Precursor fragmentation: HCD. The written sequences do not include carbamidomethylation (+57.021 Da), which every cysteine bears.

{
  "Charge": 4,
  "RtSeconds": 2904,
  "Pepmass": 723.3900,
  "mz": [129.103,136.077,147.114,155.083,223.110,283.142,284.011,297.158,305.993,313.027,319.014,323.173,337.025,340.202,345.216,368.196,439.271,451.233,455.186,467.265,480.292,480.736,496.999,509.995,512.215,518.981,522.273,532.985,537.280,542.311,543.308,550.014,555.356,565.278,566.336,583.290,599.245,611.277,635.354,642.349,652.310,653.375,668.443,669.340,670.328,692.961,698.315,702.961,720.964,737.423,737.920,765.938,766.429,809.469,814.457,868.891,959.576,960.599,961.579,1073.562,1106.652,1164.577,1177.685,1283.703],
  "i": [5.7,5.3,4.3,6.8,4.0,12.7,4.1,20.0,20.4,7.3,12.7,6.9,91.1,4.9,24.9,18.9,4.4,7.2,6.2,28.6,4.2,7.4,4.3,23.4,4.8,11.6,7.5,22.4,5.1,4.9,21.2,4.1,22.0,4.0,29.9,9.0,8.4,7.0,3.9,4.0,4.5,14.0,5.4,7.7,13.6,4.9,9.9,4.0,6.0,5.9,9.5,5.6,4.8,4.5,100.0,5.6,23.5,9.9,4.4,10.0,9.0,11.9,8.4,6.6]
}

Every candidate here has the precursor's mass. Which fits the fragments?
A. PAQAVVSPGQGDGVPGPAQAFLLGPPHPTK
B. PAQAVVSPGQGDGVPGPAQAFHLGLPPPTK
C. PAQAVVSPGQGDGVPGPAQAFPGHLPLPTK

C.

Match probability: 99%
Explained peaks: 147.114 = y1, 345.216 = y3, 555.356 = y5, 668.443 = y6, 959.576 = y9, 480.292 = y9++, 1106.652 = y10, 1177.685 = y11, 653.375 = y12++, 737.423 = y14++, 765.938 = y15++, 814.457 = y16++, 543.308 = y16+++, 297.158 = b3, 368.196 = b4, 467.265 = b5, 566.336 = b6, 1164.577 = b13, 129.103 = y1-H2O, 635.354 = b7-H2O, 340.202 = a4, 439.271 = a5, 155.083 = int(PG), 283.142 = int(PGQ), 323.173 = int(PGPA), 451.233 = int(PGPAQ), 512.215 = int(PGQGDG), 522.273 = int(PGPAQA), 737.920 = y14++ isotope